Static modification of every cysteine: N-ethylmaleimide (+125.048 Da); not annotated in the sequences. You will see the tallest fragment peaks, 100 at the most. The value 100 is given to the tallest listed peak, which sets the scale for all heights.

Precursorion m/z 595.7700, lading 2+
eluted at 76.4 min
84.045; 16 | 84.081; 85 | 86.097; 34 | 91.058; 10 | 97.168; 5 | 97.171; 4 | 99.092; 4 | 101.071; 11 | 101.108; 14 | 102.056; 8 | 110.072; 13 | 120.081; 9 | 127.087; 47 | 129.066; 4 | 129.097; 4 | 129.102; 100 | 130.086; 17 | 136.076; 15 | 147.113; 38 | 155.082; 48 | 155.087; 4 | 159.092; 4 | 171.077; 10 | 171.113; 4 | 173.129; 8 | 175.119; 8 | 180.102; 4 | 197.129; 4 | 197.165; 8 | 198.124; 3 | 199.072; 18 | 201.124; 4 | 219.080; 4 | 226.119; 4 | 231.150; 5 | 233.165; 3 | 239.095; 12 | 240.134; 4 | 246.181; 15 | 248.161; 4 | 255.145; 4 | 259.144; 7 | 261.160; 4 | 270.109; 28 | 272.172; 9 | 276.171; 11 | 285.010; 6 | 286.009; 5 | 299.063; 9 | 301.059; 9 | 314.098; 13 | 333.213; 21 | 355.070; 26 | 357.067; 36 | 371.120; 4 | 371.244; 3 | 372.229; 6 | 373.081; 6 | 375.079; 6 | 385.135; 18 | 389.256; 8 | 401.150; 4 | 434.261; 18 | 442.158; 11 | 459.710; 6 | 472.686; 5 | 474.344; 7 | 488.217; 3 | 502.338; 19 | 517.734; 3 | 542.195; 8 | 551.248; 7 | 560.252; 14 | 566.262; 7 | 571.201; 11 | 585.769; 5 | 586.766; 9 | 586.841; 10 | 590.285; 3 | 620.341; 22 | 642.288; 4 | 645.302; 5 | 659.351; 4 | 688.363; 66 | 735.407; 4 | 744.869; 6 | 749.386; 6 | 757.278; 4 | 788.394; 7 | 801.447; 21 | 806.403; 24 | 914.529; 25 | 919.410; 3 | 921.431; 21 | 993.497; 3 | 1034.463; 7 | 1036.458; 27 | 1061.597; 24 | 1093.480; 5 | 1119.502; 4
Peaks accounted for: imm(E-H2O) (84.045) | imm(K-NH3) (84.081) | imm(K) (101.108) | imm(E) (102.056) | a2 (127.087) | y1-H2O (129.102) | y1-NH3 (130.086) | y1 (147.113) | b2 (155.082) | imm(W) (159.092) | y2 (246.181) | b3 (270.109) | y3 (333.213) | b4 (385.135) | y4 (434.261) | b5 (442.158) | b6 (571.201) | precursor-H2O^2 (586.766) | y5 (620.341) | y6 (749.386) | b7 (757.278) | y7-H2O (788.394) | y7 (806.403) | y8 (921.431) | y9 (1036.458) | y10 (1093.480)
Best hit: (+26)-AGDDGEWTSVK - 0.85
Mods: an acetaldehyde adduct on the N-terminus | Monoisotopic mass: 1189.5251 Da | Precursor mass error: +0.3 ppm | Bonds covered: 10 of 10 | Residues the ladder does not order: none

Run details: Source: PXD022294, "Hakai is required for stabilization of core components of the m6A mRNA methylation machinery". organism=Drosophila melanogaster. Experimental condition: strain: S2R+; material: cells; genotype: control knockdown (lacZ dsRNA). The enzyme used for digestion was trypsin. The spectra come from Q Exactive Plus, and fragmentation was by HCD.